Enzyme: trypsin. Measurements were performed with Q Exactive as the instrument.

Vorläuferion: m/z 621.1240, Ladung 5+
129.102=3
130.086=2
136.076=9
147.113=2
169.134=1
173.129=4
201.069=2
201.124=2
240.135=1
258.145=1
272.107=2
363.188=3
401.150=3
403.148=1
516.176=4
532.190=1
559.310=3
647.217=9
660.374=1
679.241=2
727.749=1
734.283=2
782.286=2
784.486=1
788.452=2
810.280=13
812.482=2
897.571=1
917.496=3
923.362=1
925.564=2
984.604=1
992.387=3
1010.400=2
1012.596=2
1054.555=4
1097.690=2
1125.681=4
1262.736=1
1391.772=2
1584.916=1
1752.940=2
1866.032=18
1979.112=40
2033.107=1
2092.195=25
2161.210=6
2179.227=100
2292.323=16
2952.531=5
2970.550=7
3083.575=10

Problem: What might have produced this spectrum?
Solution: MPCAEDYLSLILNRLCVLHEKTPVSEK - 99%

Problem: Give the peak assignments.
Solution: 147.113 [y1]; 363.188 [y3]; 559.310 [y5]; 788.452 [y7]; 917.496 [y8]; 1054.555 [y9]; 1752.940 [y15]; 1866.032 [y16]; 1979.112 [y17]; 660.374 [y17+++]; 2092.195 [y18]; 2179.227 [y19]; 2292.323 [y20]; 2970.550 [y26]; 403.148 [b4]; 532.190 [b5]; 647.217 [b6]; 810.280 [b7]; 923.362 [b8]; 1010.400 [b9]; 129.102 [y1-H2O]; 130.086 [y1-NH3]; 258.145 [y2-H2O]; 2161.210 [y19-H2O]; 2952.531 [y26-H2O]; 992.387 [b9-H2O]; 782.286 [a7]; 173.129 [LS-CO internal]; 201.069 [PC internal]; 201.124 [LS internal]; 272.107 [PCA internal]; 401.150 [PCAE internal]; 516.176 [PCAED internal]; 679.241 [PCAEDY internal]; 136.076 [Imm-Y]

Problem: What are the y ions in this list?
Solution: y1, y3, y5, y7, y8, y9, y15, y16, y17, y18, y19, y20 and y26.

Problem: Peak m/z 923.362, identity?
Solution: m/z: 923.362 | Ion: b8 | Description: the first 8 residues (MPCAEDYL), charge 1+

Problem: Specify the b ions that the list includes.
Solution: b4, b5, b6, b7, b8 and b9.